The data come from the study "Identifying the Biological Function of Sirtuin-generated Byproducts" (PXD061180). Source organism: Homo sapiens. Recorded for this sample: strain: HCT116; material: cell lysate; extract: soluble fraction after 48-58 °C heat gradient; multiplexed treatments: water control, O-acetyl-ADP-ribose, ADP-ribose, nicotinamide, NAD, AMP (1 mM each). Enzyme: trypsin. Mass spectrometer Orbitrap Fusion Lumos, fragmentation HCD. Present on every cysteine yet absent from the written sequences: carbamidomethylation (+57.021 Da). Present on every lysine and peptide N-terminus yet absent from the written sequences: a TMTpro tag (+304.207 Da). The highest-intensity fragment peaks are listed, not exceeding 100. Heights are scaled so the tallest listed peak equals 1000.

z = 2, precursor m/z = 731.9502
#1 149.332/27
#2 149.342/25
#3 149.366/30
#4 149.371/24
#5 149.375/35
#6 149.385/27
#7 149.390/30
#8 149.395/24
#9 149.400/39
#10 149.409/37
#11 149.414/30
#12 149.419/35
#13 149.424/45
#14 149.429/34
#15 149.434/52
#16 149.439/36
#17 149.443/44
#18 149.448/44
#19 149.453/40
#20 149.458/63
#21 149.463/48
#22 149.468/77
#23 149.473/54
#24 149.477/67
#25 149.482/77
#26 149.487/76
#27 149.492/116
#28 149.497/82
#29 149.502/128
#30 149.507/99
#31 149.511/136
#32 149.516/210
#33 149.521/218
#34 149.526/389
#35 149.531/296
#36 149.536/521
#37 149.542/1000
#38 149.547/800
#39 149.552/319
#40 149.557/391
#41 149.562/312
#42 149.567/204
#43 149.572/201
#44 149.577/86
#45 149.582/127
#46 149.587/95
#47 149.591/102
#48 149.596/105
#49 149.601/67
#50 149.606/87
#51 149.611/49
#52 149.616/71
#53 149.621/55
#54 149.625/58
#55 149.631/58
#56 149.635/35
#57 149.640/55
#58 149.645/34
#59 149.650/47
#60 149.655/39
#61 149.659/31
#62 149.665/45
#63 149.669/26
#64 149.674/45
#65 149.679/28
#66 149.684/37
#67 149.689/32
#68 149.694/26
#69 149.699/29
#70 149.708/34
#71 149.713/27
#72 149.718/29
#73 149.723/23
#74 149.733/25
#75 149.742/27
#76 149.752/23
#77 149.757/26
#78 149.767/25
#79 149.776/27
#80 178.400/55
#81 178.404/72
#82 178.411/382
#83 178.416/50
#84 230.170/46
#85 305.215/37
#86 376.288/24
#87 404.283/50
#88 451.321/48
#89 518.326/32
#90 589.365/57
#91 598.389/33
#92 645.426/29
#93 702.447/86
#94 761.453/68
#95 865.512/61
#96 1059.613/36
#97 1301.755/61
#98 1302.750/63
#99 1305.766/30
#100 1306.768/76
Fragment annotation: 451.321 y1 +K | 598.389 y2 +F | 761.453 y3 +Y | 1059.613 y6 +NAI | 404.283 b1 +V | 518.326 b2 +N | 589.365 b3 +A | 702.447 b4 +I | 865.512 b5 +Y | 376.288 a1 | 305.215 whole tag
Call: VNAIYFK
Chance of being right: 65%